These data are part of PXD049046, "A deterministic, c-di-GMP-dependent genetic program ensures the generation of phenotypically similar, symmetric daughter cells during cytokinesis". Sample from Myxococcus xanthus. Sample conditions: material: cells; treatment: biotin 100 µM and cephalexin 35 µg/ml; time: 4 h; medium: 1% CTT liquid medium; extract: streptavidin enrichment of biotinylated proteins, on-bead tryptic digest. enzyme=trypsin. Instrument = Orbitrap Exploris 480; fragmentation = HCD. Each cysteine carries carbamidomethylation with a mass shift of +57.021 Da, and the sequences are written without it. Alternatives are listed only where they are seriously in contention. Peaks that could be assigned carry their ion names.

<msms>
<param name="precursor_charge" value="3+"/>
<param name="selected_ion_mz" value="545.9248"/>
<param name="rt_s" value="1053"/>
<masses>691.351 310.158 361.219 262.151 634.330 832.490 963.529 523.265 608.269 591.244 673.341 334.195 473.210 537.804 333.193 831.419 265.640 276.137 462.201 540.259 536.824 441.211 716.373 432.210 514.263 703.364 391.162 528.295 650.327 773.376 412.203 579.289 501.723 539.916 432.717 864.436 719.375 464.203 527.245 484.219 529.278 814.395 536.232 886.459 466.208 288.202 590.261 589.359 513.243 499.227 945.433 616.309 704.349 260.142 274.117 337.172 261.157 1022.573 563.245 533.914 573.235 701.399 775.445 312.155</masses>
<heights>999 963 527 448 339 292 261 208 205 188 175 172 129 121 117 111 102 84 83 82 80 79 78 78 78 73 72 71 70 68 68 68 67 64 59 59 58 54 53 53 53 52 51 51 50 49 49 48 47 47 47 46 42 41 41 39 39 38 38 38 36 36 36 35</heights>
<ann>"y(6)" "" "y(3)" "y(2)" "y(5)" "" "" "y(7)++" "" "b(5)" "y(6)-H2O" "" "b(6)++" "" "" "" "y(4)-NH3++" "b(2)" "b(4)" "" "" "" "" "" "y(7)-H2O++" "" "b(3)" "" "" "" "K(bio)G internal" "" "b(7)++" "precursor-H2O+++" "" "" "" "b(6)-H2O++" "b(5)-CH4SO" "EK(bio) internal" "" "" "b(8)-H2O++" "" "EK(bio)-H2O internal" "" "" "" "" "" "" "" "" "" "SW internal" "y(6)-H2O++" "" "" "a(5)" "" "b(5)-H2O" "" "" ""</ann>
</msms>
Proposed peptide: M(ox)KDAEK(bio)GSWVSR
Probability correct: 0.90
Elemental formula: C69H110N20O22S2
Residues whose order the peaks leave open: M1-K2, S8-W9, S11-R12